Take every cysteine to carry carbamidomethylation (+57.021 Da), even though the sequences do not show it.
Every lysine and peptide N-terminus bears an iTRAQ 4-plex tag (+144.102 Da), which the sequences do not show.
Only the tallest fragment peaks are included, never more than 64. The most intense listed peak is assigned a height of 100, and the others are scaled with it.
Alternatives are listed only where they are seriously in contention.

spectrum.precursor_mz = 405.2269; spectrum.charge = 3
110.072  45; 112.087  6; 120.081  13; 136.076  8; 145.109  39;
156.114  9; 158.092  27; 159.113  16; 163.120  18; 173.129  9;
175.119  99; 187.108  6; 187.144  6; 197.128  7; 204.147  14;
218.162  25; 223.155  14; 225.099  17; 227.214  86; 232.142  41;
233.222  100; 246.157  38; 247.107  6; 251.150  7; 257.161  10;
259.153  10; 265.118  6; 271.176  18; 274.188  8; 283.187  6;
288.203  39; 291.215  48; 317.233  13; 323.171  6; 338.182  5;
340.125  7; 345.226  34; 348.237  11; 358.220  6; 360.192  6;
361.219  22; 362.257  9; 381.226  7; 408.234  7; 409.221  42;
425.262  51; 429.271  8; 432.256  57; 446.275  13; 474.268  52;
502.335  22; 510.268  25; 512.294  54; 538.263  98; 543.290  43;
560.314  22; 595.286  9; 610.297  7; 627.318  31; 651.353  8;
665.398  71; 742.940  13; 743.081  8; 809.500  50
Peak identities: [(175.119, "y1+ +R"), (288.203, "y2+ +I"), (425.262, "y3+ +H"), (512.294, "y4+ +S"), (627.318, "y5+ +N[+0.9840]"), (232.142, "b1+ +S"), (345.226, "b2+ +I"), (474.268, "b3+ +E"), (158.092, "y1-NH3+"), (271.176, "y2-NH3+"), (408.234, "y3-NH3+"), (610.297, "y5-NH3+"), (204.147, "a1+"), (317.233, "a2+"), (446.275, "a3+"), (338.182, "SHI internal"), (340.125, "N[+0.9840]SH internal"), (110.072, "Imm-H"), (112.087, "Imm-R-NH3"), (145.109, "cleaved tag")]
Candidate: SIELN[+0.9840]SHIR
Match probability: 99%
PTMs: deamidation on N5
Calculated mass: 1212.6584 Da
Mass error: +0.4 ppm
Intensity explained: 37%
Backbone bonds with an ion: 8 of 8
Residues the ladder does not order: none

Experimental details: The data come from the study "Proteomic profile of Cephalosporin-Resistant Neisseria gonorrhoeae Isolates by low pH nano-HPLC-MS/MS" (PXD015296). The sample is from Neisseria gonorrhoeae. Conditions of this sample: material: cells; medium: GC agar; time: 20 h growth; extract: whole-cell lysate, tryptic peptides; itraq channels: reference strain ATCC 49226 (114) and three cephalosporin-resistant clinical isolates (115, 116, 117). The proteins underwent trypsin digestion. The mass spectrometer used for acquisition was Q Exactive.